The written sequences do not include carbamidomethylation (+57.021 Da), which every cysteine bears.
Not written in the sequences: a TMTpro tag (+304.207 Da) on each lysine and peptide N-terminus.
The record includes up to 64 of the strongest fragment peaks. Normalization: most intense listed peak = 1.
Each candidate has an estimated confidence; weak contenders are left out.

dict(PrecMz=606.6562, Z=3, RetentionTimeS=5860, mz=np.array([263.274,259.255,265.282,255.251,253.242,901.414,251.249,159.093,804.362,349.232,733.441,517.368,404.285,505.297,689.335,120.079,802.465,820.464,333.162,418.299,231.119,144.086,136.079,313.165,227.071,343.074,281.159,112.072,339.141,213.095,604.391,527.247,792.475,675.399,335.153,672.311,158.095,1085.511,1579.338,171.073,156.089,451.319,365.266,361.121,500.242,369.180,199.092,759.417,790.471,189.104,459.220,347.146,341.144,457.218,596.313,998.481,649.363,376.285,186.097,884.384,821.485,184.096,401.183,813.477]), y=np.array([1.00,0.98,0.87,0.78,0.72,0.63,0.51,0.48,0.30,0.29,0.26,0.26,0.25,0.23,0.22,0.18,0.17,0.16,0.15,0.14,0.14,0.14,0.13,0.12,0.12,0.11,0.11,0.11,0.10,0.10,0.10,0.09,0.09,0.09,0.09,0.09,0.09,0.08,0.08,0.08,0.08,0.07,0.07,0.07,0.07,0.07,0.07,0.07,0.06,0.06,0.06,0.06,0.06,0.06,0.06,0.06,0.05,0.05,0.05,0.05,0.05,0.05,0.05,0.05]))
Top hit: VISESPPDQWEAR
Posterior probability: 0.90
Modified residues: only the fixed ones
Calculated monoisotopic mass: 1816.9280 Da
Intensity explained: 28%
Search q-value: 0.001
Residues whose order the peaks leave open: Q9-R13
Peaks accounted for: 158.095 [y1-NH3], 159.093 [imm W], 341.144 [int(PDQ)], 376.285 [a1], 404.285 [b1], 517.368 [b2], 604.391 [b3], 672.311 [y5-NH3], 689.335 [y5], 733.441 [b4], 792.475 [a5], 802.465 [b5-H2O], 804.362 [y6], 820.464 [b5], 884.384 [y7-NH3], 901.414 [y7], 998.481 [y8], 1085.511 [y9]

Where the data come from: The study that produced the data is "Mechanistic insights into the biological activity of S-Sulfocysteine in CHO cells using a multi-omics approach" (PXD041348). Origin (species): Cricetulus griseus. The digest was prepared with trypsin. Instrument for these spectra: timsTOF Pro.